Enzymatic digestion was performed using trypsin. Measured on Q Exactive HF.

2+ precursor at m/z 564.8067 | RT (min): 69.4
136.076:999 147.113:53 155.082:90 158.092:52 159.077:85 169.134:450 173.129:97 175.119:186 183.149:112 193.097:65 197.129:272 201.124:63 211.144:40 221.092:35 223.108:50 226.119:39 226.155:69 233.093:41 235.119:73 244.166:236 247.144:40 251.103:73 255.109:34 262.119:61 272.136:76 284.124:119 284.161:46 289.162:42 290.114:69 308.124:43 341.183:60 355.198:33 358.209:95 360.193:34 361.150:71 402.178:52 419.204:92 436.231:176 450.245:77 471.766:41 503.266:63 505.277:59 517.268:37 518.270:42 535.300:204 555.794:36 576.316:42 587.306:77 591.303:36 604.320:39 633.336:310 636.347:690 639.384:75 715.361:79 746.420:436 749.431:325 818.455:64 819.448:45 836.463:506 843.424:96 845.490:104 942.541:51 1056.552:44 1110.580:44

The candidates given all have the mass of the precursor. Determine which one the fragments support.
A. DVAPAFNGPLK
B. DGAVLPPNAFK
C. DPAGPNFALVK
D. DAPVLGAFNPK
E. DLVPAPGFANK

Option D: DAPVLGAFNPK. b and y ions matched in the spectrum: 2 for A, 2 for B, 3 for C, 10 for D and 2 for E.

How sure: 99%
Peak labels: 147.113 y1, 159.077 a2, 226.155 y2-H2O, 244.166 y2, 284.124 b3, 341.183 y3-NH3, 358.209 y3, 505.277 y4, 576.316 y5, 633.336 y6, 746.420 y7, 845.490 y8, 942.541 y9